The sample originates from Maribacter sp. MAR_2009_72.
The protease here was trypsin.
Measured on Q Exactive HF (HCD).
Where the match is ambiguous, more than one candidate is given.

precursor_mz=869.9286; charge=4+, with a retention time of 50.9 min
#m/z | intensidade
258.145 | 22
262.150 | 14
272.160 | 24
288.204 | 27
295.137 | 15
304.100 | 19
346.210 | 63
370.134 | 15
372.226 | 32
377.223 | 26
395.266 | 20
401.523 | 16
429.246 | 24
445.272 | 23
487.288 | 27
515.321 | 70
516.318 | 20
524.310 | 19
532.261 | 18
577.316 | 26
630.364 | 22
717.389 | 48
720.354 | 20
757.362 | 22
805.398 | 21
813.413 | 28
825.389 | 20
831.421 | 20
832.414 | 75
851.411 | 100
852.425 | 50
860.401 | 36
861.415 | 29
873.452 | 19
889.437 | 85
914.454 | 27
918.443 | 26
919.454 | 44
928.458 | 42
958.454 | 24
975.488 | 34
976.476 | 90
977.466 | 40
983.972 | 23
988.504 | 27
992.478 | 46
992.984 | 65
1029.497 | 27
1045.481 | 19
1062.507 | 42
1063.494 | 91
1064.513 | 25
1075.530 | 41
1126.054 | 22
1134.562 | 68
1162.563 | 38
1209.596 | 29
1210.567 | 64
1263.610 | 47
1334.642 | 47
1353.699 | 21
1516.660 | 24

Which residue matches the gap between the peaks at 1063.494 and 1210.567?
The step is 147.073; phenylalanine (F) has residue mass 147.068 and matches it.

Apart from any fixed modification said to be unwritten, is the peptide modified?
Yes, the peptide carries deamidation on N26.

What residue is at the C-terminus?
Lysine, written K.

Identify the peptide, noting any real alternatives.
SKTGIYYTDANGEDKLVQPSVFSGSN(+0.98)SNAVAQK
Est. probability: 0.95

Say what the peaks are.
258.145 → y2-NH3+
272.160 → internal TGI
346.210 → y3+
445.272 → y4+
487.288 → b5+
516.318 → y5+
532.261 → y11++
630.364 → y6+
717.389 → y7+
805.398 → b22+++
813.413 → b7+
832.414 → y8+
852.425 → y17-NH3++
914.454 → b8+
919.454 → y9+
928.458 → b17++
958.454 → y10-H2O+
976.476 → y10+
983.972 → b18-NH3++
992.478 → b18++
992.984 → b18++ isotope
1029.497 → b9+
1045.481 → y11-H2O+
1063.494 → y11+
1075.530 → b20-H2O++
1210.567 → y12+

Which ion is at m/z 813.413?
m/z 813.413: b7+, the first 7 residues (SKTGIYY), charge 1+.

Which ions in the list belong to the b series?
b5, b7, b8, b9, b17, b18 and b22.

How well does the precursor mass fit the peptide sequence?
The m/z should be 869.9259 in theory, so the error is +3.2 ppm.

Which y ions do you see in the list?
y3, y4, y5, y6, y7, y8, y9, y10, y11 and y12.